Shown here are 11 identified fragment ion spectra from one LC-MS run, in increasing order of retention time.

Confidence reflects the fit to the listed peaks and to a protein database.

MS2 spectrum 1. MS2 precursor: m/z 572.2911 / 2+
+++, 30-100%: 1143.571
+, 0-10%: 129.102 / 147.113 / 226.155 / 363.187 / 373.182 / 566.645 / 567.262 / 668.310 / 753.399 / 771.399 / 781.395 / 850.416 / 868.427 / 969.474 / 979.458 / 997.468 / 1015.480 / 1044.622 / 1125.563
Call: RTDGHTLSEK
Chance of being right: 99%
PTMs: none; Calculated mass: 1142.5680 Da; Observed mass: 1142.568 Da
Interpreted peaks: 147.113 (y1 +K), 363.187 (y3 +SE), 771.399 (y7), 373.182 (b3 +RTD), 567.262 (b5 +GH), 668.310 (b6 +T), 781.395 (b7 +L), 868.427 (b8 +S), 997.468 (b9 +E), 129.102 (y1-H2O), 850.416 (b8-H2O), 979.458 (b9-H2O), 753.399 (a7), 969.474 (a9), 1143.571 (precursor)

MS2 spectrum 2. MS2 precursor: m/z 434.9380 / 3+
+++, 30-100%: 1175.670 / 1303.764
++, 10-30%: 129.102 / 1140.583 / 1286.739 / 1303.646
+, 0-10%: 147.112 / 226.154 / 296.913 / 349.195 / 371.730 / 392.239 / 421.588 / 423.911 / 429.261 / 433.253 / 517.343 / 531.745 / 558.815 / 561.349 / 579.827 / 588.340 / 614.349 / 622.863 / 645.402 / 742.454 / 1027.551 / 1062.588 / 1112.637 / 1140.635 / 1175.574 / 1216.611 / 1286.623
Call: RIYKPQTRLK
Chance of being right: 90%
PTMs: none; Calculated mass: 1301.7932 Da; Observed mass: 1301.792 Da
Interpreted peaks: 147.112 (y1 +K), 517.343 (y4 +TRL), 645.402 (y5 +Q), 742.454 (y6 +P), 371.730 (y6^2), 433.253 (b3 +RIY), 561.349 (b4 +K), 129.102 (y1-H2O), 429.261 (precursor-NH3^3)

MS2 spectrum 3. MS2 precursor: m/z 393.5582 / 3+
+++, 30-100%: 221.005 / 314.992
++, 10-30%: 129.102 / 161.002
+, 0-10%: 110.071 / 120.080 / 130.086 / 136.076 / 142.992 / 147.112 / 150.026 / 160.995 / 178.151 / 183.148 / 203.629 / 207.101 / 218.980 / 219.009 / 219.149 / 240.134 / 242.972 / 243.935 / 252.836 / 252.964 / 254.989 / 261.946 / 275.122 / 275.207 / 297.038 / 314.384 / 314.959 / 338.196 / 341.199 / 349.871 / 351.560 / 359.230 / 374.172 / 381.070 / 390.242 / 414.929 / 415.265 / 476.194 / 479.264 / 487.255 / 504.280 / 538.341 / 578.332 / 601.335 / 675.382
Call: KVFEPVGM[Oxidation]KK
Chance of being right: 90%
PTMs: oxidation on M8; Calculated mass: 1177.6529 Da; Observed mass: 1177.653 Da
Interpreted peaks: 147.112 (y1 +K), 275.207 (y2 +K), 479.264 (y4 +GM[Oxidation]), 240.134 (y4^2), 578.332 (y5 +V), 675.382 (y6 +P), 338.196 (y6^2), 504.280 (b4), 601.335 (b5 +P), 129.102 (y1-H2O), 130.086 (y1-NH3), 415.265 (y4-CH4SO), 487.255 (b4-NH3), 120.080 (immonium F)

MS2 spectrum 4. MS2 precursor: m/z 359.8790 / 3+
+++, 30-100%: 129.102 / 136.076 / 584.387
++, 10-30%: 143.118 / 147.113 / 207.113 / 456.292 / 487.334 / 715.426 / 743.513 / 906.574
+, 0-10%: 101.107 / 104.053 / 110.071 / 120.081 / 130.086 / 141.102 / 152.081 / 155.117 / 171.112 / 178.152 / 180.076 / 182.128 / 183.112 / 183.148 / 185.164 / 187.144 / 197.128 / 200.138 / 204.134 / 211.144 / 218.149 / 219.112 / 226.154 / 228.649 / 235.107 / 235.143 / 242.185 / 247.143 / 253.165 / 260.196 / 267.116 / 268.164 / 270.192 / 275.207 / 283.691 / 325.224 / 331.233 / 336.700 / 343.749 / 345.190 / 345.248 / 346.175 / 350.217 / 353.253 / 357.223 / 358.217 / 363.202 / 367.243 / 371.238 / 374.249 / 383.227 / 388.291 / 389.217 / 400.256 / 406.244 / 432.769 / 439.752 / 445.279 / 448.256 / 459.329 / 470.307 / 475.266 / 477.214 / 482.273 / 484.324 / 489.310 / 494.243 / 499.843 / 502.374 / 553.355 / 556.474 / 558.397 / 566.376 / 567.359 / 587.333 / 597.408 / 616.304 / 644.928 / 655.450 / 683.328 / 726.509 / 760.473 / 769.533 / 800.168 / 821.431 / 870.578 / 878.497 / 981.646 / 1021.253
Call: KAYMPLRAK
Chance of being right: 99%
PTMs: none; Calculated mass: 1076.6165 Da; Observed mass: 1076.615 Da
Interpreted peaks: 147.113 (y1 +K), 218.149 (y2 +A), 374.249 (y3 +R), 487.334 (y4 +L), 584.387 (y5 +P), 715.426 (y6 +M), 358.217 (y6^2), 878.497 (y7 +Y), 439.752 (y7^2), 475.266 (y8^2 +A), 200.138 (b2 +KA), 363.202 (b3 +Y), 494.243 (b4 +M), 129.102 (y1-H2O), 130.086 (y1-NH3), 357.223 (y3-NH3), 470.307 (y4-NH3), 567.359 (y5-NH3), 182.128 (b2-H2O), 183.112 (b2-NH3), 345.190 (b3-H2O), 346.175 (b3-NH3), 477.214 (b4-NH3), 101.107 (a1), 183.148 (PL-CO internal), 207.113 (AY-CO internal), 211.144 (PL internal), 235.107 (AY internal), 270.192 (LR internal), 367.243 (PLR internal), 104.053 (immonium M), 136.076 (immonium Y)

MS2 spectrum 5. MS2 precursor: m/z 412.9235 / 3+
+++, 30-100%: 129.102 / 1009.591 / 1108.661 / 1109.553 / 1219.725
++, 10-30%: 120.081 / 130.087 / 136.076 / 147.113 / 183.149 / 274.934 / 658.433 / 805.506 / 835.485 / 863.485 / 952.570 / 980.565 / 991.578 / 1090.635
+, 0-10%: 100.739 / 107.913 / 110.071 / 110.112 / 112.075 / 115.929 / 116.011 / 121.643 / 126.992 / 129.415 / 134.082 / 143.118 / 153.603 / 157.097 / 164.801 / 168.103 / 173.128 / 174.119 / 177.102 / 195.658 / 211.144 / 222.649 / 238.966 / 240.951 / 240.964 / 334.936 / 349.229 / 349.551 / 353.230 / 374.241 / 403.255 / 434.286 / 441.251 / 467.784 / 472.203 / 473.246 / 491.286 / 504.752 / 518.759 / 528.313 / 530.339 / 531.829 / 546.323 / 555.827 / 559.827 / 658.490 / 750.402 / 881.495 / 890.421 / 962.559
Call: KVGFFKRNLK
Chance of being right: 99%
PTMs: none; Calculated mass: 1235.7503 Da; Observed mass: 1235.749 Da
Interpreted peaks: 147.113 (y1 +K), 374.241 (y3 +NL), 530.339 (y4 +R), 658.433 (y5 +K), 805.506 (y6 +F), 403.255 (y6^2), 952.570 (y7 +F), 1009.591 (y8 +G), 1108.661 (y9 +V), 129.102 (y1-H2O), 130.087 (y1-NH3), 546.323 (y9-NH3^2), 211.144 (b2-NH3), 157.097 (VG internal), 120.081 (immonium F)

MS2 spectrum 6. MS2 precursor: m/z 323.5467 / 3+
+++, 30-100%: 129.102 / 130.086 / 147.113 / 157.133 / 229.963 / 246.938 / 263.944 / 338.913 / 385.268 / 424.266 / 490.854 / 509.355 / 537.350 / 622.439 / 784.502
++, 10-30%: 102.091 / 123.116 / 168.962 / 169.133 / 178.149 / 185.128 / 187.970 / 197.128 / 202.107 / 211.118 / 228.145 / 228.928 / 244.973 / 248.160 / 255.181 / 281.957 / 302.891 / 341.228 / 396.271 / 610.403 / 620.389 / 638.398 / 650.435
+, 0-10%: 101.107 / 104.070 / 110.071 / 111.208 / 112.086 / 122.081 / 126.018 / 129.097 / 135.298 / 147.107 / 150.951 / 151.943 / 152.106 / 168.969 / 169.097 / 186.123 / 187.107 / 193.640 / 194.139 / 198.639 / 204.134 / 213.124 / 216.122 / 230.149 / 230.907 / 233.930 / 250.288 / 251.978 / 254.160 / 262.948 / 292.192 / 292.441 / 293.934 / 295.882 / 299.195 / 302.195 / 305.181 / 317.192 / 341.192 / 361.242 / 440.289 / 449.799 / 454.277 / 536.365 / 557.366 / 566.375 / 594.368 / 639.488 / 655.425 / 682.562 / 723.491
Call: ALARPVLTK
Chance of being right: 99%
PTMs: none; Calculated mass: 967.6179 Da; Observed mass: 967.618 Da
Interpreted peaks: 147.113 (y1 +K), 248.160 (y2 +T), 361.242 (y3 +L), 557.366 (y5 +PV), 784.502 (y7 +AR), 185.128 (b2 +AL), 129.102 (y1-H2O), 130.086 (y1-NH3), 230.149 (y2-H2O), 440.289 (y8-H2O^2), 157.133 (a2), 101.107 (immonium K), 112.086 (immonium R-NH3)

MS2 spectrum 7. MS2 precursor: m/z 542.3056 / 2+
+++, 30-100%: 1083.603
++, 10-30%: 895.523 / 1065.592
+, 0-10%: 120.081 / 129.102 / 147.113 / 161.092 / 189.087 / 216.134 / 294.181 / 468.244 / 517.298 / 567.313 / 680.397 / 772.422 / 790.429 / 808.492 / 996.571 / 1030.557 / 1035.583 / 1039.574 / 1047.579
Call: STSKIVSSFK
Chance of being right: 99%
PTMs: none; Calculated mass: 1082.5972 Da; Observed mass: 1082.597 Da
Interpreted peaks: 147.113 (y1 +K), 294.181 (y2 +F), 468.244 (y4 +SS), 567.313 (y5 +V), 680.397 (y6 +I), 808.492 (y7 +K), 895.523 (y8 +S), 996.571 (y9 +T), 189.087 (b2 +ST), 517.298 (b5 +SKI), 790.429 (b8 +VSS), 129.102 (y1-H2O), 772.422 (b8-H2O), 161.092 (a2), 1083.603 (precursor), 120.081 (immonium F)

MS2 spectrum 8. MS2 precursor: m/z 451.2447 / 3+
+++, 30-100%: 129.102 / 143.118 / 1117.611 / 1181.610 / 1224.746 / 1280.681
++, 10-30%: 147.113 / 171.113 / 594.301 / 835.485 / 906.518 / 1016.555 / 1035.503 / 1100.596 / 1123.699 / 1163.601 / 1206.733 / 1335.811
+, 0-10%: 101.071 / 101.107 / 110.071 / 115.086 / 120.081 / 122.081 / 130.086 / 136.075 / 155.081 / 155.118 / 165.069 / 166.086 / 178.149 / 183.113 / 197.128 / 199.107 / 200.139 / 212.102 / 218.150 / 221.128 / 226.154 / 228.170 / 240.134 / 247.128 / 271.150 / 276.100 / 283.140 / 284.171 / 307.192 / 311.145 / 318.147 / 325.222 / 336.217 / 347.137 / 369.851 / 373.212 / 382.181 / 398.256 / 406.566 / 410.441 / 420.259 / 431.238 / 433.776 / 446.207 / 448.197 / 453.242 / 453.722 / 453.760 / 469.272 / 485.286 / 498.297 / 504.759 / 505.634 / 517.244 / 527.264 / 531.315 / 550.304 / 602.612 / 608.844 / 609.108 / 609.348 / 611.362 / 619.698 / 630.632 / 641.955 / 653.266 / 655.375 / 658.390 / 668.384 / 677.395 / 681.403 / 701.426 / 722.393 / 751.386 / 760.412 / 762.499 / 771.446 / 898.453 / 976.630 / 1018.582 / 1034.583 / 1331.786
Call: AVM[Oxidation]QALKYFHK
Chance of being right: 99%
PTMs: oxidation on M3; Calculated mass: 1350.7118 Da; Observed mass: 1350.712 Da
Interpreted peaks: 147.113 (y1 +K), 284.171 (y2 +H), 431.238 (y3 +F), 594.301 (y4 +Y), 722.393 (y5 +K), 835.485 (y6 +L), 906.518 (y7 +A), 453.760 (y7^2), 1034.583 (y8 +Q), 1181.610 (y9 +M[Oxidation]), 1280.681 (y10 +V), 171.113 (b2 +AV), 318.147 (b3 +M[Oxidation]), 446.207 (b4 +Q), 517.244 (b5 +A), 129.102 (y1-H2O), 130.086 (y1-NH3), 1117.611 (y9-CH4SO), 453.242 (b5-CH4SO), 143.118 (a2), 276.100 (M[Oxidation]Q internal), 347.137 (M[Oxidation]QA internal), 448.197 (YFH internal), 101.071 (immonium Q), 101.107 (immonium K), 110.071 (immonium H), 120.081 (immonium F), 136.075 (immonium Y)

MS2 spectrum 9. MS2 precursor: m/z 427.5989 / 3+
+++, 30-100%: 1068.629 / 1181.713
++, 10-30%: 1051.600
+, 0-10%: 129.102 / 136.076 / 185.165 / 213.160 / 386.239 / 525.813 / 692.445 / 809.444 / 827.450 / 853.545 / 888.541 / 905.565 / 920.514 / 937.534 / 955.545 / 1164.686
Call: VIYGRYLRKL
Chance of being right: 90%
PTMs: none; Calculated mass: 1279.7765 Da; Observed mass: 1279.775 Da
Interpreted peaks: 692.445 (y5), 905.565 (y7 +GR), 1068.629 (y8 +Y), 1181.713 (y9 +I), 213.160 (b2 +VI), 888.541 (y7-NH3), 1051.600 (y8-NH3), 1164.686 (y9-NH3), 185.165 (a2), 136.076 (immonium Y)

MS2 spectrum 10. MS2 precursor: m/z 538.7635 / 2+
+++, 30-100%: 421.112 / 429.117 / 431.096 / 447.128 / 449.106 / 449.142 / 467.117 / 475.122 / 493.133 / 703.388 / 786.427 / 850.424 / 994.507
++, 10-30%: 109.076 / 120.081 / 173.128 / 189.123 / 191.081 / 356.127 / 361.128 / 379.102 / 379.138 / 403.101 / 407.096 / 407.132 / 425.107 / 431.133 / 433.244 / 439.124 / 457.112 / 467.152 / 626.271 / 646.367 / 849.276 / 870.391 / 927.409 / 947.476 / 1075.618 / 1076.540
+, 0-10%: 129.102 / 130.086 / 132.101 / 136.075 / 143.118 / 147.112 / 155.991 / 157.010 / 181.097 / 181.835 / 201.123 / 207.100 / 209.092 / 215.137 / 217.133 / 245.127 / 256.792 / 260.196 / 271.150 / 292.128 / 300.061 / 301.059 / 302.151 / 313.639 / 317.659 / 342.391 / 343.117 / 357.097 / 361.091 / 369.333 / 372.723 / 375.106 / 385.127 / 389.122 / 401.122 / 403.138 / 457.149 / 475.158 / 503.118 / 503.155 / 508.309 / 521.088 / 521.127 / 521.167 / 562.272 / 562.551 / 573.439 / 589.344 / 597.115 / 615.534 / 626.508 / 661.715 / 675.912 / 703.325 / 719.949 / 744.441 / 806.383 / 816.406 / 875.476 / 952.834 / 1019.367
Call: EPM[Oxidation]GGRPFGL
Chance of being right: 99%
PTMs: oxidation on M3; Calculated mass: 1075.5121 Da; Observed mass: 1075.512 Da
Interpreted peaks: 132.101 (y1 +L), 189.123 (y2 +G), 433.244 (y4 +PF), 589.344 (y5 +R), 646.367 (y6 +G), 703.388 (y7 +G), 850.424 (y8 +M[Oxidation]), 947.476 (y9 +P), 786.427 (y8-CH4SO), 209.092 (b2-H2O), 356.127 (b3-H2O), 626.271 (b6-H2O), 313.639 (b6-H2O^2), 870.391 (b8-H2O), 927.409 (b9-H2O), 271.150 (GGR internal), 302.151 (PFG internal), 120.081 (immonium F)
Likely also present: SLMHSFILK (2+, m/z 538.30): 147.112 (y1), 201.123 (b2), 260.196 (y2), 703.325 (b6), 744.441 (y6), 816.406 (b7), 875.476 (y7)

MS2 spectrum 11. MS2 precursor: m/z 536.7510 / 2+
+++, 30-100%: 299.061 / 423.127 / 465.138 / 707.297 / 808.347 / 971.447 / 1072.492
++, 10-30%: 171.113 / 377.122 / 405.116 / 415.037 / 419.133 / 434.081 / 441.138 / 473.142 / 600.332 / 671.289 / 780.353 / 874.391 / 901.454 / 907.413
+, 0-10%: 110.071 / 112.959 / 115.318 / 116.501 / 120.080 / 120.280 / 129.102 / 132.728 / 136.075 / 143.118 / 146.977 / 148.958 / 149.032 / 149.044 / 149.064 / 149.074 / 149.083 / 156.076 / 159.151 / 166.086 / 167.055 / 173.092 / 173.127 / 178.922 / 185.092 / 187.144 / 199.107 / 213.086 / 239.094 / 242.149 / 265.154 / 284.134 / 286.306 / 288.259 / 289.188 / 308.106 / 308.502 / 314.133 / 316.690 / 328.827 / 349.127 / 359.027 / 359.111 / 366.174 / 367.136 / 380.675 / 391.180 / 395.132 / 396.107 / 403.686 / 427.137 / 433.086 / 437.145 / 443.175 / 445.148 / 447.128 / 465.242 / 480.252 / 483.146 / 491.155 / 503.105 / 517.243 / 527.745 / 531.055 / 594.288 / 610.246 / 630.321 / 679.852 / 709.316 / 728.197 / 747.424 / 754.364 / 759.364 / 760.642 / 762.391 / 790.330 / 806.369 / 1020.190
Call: TPDEIDHVF
Chance of being right: 99%
PTMs: none; Calculated mass: 1071.4873 Da; Observed mass: 1071.487 Da
Interpreted peaks: 166.086 (y1 +F), 265.154 (y2 +V), 517.243 (y4 +DH), 630.321 (y5 +I), 759.364 (y6 +E), 874.391 (y7 +D), 971.447 (y8 +P), 199.107 (b2 +TP), 314.133 (b3 +D), 443.175 (b4 +E), 671.289 (b6 +ID), 808.347 (b7 +H), 907.413 (b8 +V), 790.330 (b7-H2O), 171.113 (a2), 780.353 (a7), 527.745 (precursor-H2O^2), 1072.492 (precursor), 366.174 (IDH internal), 465.242 (IDHV internal), 707.297 (PDEIDH internal), 110.071 (immonium H), 120.080 (immonium F)

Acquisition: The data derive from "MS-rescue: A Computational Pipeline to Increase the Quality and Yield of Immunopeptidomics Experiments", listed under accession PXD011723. Taxon: Homo sapiens. No protease step here; the peptides were measured undigested. The instrument used was Orbitrap Fusion Lumos.